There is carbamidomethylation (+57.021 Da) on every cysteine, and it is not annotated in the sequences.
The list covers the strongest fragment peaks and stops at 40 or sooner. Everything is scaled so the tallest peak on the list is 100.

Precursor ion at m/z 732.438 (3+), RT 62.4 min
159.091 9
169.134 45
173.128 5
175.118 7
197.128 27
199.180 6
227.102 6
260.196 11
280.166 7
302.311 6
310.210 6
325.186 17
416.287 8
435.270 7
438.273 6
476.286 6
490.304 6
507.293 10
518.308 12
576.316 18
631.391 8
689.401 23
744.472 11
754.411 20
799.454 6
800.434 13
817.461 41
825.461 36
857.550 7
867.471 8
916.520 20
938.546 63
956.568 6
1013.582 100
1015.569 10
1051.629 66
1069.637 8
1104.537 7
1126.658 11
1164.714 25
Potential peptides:
1. EPVPVLHALLLPVQLCGVLK - 0.99
PTMs: only the fixed ones | Molecular formula: C103H175N25O25S | Share of listed intensity explained: 82% | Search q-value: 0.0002 | Precursor neutral mass: 2194.292 Da
Peaks accounted for:
159.091 9 ?
169.134 45 int. PV-CO
173.128 5 ?
175.118 7 ?
197.128 27 int. PV
199.180 6 ?
227.102 6 b2
260.196 11 y2
280.166 7 ?
302.311 6 ?
310.210 6 int. PVL
325.186 17 int. PVQ
416.287 8 y4
435.270 7 int. LHAL
438.273 6 int. LPVQ
476.286 6 ?
490.304 6 ?
507.293 10 y9++
518.308 12 int. PVLHA
576.316 18 y5
631.391 8 b12-H2O++
689.401 23 y6
744.472 11 ?
754.411 20 ?
799.454 6 ?
800.434 13 y7-NH3
817.461 41 y7
825.461 36 b8-H2O
857.550 7 ?
867.471 8 ?
916.520 20 y8
938.546 63 b9-H2O
956.568 6 ?
1013.582 100 y9
1015.569 10 ?
1051.629 66 b10-H2O
1069.637 8 b10
1104.537 7 ?
1126.658 11 y10
1164.714 25 b11-H2O

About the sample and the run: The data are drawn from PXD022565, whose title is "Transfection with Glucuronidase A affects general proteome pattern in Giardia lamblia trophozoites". The sample analysed here came from Giardia duodenalis assemblage B. The sample: strain: WBC6; material: trophozoites; genotype: wild type (untransfected); medium: modified TYI-S-33. The proteins underwent trypsin digestion. The spectra come from Q Exactive HF, and fragmentation was by HCD.